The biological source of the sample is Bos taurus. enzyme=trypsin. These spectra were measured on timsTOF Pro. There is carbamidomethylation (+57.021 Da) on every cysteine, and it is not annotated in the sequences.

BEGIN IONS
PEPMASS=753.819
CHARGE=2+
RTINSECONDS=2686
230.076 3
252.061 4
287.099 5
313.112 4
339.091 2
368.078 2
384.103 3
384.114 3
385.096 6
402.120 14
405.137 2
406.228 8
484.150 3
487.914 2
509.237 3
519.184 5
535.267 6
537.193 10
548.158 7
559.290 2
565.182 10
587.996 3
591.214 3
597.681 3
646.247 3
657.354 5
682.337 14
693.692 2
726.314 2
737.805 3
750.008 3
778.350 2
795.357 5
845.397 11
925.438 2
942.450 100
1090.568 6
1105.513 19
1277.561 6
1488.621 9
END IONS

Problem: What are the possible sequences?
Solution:
1. DNGDYPYFETSAK (confidence 0.99)

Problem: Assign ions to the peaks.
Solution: 230.076: b2, 287.099: b3, 384.114: b4-H2O, 385.096: b4-NH3, 402.120: b4, 406.228: y4, 535.267: y5, 537.193: a5, 548.158: b5-NH3, 565.182: b5, 682.337: y6, 845.397: y7, 942.450: y8, 1105.513: y9, 1277.561: y11

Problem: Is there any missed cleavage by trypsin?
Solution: No site was missed.

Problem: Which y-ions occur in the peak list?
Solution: y4, y5, y6, y7, y8, y9 and y11.

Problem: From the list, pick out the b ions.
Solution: b2, b3, b4 and b5.